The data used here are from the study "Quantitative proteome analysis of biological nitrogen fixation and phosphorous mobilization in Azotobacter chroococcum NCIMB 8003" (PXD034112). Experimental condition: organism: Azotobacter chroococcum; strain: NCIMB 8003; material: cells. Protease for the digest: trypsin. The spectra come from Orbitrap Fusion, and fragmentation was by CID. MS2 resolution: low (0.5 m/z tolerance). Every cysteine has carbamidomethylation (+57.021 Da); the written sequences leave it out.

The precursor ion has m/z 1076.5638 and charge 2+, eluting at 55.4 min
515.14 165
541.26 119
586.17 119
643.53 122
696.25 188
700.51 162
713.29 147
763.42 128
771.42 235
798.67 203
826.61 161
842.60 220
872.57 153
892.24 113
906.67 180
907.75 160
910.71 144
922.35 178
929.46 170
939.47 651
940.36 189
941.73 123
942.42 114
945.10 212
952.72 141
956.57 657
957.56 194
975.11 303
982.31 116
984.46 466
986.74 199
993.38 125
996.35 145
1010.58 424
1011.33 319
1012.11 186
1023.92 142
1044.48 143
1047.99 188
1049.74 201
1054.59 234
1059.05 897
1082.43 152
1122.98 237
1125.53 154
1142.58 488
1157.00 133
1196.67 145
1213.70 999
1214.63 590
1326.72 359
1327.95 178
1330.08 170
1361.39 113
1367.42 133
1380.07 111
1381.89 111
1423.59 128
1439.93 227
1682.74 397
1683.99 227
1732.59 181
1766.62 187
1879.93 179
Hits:
#1 GQHFDQLIAADNAAGQQLVR (near certain, 99%)
Modifications: none | Formula: C92H146N30O30 | Calculated mass: 2151.0821 Da | Explained intensity: 52% | Bonds covered: 13 of 19 | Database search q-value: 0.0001 | Stretches of unproven order: H3-F4, D5-Q6, Q16-R20
Fragment annotation:
515.14 165 ?
541.26 119 b10 2+
586.17 119 ?
643.53 122 y5
696.25 188 b6-NH3
700.51 162 y6
713.29 147 b6
763.42 128 ?
771.42 235 y7
798.67 203 ?
826.61 161 ?
842.60 220 y8
872.57 153 ?
892.24 113 ?
906.67 180 y17-H2O 2+
907.75 160 ?
910.71 144 ?
922.35 178 ?
929.46 170 ?
939.47 651 b8
940.36 189 b8 iso1
941.73 123 ?
942.42 114 ?
945.10 212 ?
952.72 141 ?
956.57 657 y9
957.56 194 y9 iso1
975.11 303 y18-H2O 2+
982.31 116 ?
984.46 466 y18 2+
986.74 199 ?
993.38 125 ?
996.35 145 ?
1010.58 424 b9
1011.33 319 ?
1012.11 186 ?
1023.92 142 ?
1044.48 143 ?
1047.99 188 y19 2+
1049.74 201 ?
1054.59 234 y10-NH3
1059.05 897 ?
1082.43 152 ?
1122.98 237 ?
1125.53 154 ?
1142.58 488 y11
1157.00 133 ?
1196.67 145 b11
1213.70 999 y12
1214.63 590 y12 iso1
1326.72 359 y13
1327.95 178 ?
1330.08 170 ?
1361.39 113 ?
1367.42 133 ?
1380.07 111 ?
1381.89 111 ?
1423.59 128 ?
1439.93 227 y14
1682.74 397 y16
1683.99 227 ?
1732.59 181 ?
1766.62 187 ?
1879.93 179 ?